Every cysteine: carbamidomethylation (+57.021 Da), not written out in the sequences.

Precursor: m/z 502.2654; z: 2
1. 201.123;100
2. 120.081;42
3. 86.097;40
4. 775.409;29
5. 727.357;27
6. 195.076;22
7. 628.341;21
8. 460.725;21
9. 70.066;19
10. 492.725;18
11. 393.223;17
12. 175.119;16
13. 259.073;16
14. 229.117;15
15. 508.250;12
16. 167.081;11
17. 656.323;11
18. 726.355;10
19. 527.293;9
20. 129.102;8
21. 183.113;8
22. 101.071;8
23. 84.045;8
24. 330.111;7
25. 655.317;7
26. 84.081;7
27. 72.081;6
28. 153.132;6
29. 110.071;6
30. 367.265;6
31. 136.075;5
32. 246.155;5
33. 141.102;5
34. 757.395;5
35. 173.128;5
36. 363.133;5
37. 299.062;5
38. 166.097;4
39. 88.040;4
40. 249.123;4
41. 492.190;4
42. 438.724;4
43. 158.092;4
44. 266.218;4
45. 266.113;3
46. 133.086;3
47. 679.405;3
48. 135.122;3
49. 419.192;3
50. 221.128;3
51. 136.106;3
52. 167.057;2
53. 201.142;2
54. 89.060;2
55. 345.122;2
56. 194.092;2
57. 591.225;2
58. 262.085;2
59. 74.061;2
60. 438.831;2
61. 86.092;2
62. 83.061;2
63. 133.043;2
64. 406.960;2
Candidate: DLFTCTIK[Label:13C(6)]
How sure: confident
Mods: a heavy SILAC label on K8; Calculated mass: 1002.5151 Da; Error: +1.1 ppm; Explained intensity: 47%; Bonds covered: 6 of 7; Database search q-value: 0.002; From protein: Cullin-associated NEDD8-dissociated protein 1 (Cand1, Q6ZQ38); Position in protein: 567-574; Residues the ladder does not order: D1-L2
Peak labels:
153.132 y1
266.218 y2
367.265 y3
527.293 y4
628.341 y5
775.409 y6
229.117 b2
135.122 y1-H2O
136.106 y1-NH3
757.395 y6-H2O
88.040 a1
201.123 a2
221.128 internal FT-CO
249.123 internal FT
262.085 internal TC
345.122 internal TCT-H2O
363.133 internal TCT
74.061 imm. T
86.097 imm. L/I
120.081 imm. F
133.043 imm. C(cam)

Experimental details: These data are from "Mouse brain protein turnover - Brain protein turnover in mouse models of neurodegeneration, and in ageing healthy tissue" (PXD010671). Source organism: Mus musculus. Sample conditions: medium: heavy lysine (13C6-lysine) diet. The proteins were cleaved with trypsin. The mass spectrometer used was Q Exactive, with HCD as the fragmentation method.